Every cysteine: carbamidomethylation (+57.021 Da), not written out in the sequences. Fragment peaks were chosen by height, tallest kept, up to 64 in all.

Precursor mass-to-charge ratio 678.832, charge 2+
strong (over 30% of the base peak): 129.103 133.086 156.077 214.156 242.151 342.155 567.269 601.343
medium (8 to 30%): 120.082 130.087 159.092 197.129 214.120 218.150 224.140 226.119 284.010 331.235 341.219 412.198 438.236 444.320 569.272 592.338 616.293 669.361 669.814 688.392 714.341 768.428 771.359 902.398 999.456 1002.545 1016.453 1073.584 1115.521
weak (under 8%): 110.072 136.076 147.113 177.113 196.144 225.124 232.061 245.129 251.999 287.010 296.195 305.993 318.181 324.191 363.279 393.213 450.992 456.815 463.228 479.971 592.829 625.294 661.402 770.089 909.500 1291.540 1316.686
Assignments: 156.077 = y1, 342.155 = y2, 567.269 = y4, 714.341 = y5, 771.359 = y6, 902.398 = y7, 1016.453 = y8, 1115.521 = y9, 242.151 = b2, 341.219 = b3, 224.140 = b2-H2O, 225.124 = b2-NH3, 324.191 = b3-NH3, 438.236 = b4-NH3, 569.272 = b5-NH3, 214.156 = a2, 214.120 = VN internal, 226.119 = PQ internal, 245.129 = FP internal, 412.198 = PQW internal, 110.072 = imm(H), 120.082 = imm(F), 159.092 = imm(W)
Putative peptide: QLVNMGFPQWH (99%)
PTMs: none | Formula: C63H89N17O15S | Monoisotopic mass: 1355.6445 Da | Bond coverage: 8 of 10 | Protein: Protein FAM241B (FAM241B, Q96D05) | Protein positions: 70-80 | Taxon: Homo sapiens | Observed mass: 1355.649 Da | Residues whose order the peaks leave open: Q1-L2, P8-Q9

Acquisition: The sample analysed here came from Homo sapiens. For these spectra the fragmentation method was HCD.